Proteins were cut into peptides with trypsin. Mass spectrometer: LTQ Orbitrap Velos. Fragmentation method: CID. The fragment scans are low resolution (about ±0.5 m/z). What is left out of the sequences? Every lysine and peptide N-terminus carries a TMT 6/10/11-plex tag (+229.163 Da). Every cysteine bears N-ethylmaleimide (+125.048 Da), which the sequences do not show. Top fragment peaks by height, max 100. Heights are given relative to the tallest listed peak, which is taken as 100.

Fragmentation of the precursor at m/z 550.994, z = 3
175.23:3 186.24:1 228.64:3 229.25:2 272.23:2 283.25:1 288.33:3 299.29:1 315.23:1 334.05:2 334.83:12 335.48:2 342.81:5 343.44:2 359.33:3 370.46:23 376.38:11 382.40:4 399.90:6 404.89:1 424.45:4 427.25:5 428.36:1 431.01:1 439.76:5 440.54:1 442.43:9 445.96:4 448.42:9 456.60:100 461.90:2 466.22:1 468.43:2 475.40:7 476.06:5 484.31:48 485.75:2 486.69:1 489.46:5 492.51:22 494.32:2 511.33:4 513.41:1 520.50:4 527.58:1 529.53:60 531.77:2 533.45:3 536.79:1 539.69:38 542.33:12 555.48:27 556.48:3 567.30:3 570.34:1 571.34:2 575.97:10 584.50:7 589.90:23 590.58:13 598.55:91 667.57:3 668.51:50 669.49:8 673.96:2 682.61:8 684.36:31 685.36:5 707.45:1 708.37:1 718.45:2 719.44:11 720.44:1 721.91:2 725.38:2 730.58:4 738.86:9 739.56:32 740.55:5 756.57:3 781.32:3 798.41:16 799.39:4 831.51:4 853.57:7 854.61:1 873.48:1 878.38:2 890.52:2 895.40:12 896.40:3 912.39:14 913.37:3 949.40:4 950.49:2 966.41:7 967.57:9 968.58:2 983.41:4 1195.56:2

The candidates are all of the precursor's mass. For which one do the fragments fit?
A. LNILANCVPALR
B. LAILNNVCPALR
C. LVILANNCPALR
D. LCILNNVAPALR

LVILANNCPALR, option C. The matched b and y ions number 11 for A, 11 for B, 20 for C and 16 for D.

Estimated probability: 99%
Peak labels:
y1	175.23
y2	288.33
b4 2+	334.83
y3	359.33
b5 2+	370.46
y6 2+	399.90
b2	442.43
y7 2+ or y4	456.60
b7 2+	484.31
y8 2+	492.51
b3	555.48
b3 M+1	556.48
b8 2+	598.55
b4	668.51
b4 M+1	669.49
b10 2+	682.61
y5	684.36
y5 M+1	685.36
b11 2+	738.86
b5	739.56
b5 M+1	740.55
y6	798.41
y6 M+1	799.39
b6	853.57
b6 M+1	854.61
y7-NH3	895.40
y7-NH3 M+1	896.40
y7	912.39
y7 M+1	913.37
b7	967.57
b7 M+1	968.58
y8	983.41
b8	1195.56